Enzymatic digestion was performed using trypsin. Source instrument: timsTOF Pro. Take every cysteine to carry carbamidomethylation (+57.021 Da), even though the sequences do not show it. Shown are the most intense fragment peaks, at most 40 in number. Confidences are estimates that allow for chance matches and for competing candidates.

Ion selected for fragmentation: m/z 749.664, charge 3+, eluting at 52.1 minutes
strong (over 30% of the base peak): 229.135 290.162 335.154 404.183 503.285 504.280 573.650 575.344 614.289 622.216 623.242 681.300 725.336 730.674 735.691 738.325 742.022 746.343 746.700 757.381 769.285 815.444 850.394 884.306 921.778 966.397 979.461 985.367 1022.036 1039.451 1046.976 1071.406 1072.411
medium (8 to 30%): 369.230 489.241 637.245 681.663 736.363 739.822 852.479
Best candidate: GILGYTEDQVVSTDFN(deam)GDCR
Est. probability: 85%
Modifications: deamidation on N16
Share of listed intensity explained: 28%
Backbone bonds with an ion: 7 of 19
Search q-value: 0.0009
Interpreted peaks: 335.154 = y2+ | 504.280 = b5+ | 622.216 = y5+ | 769.285 = y6+ | 884.306 = y7+ | 985.367 = y8+ | 1072.411 = y9+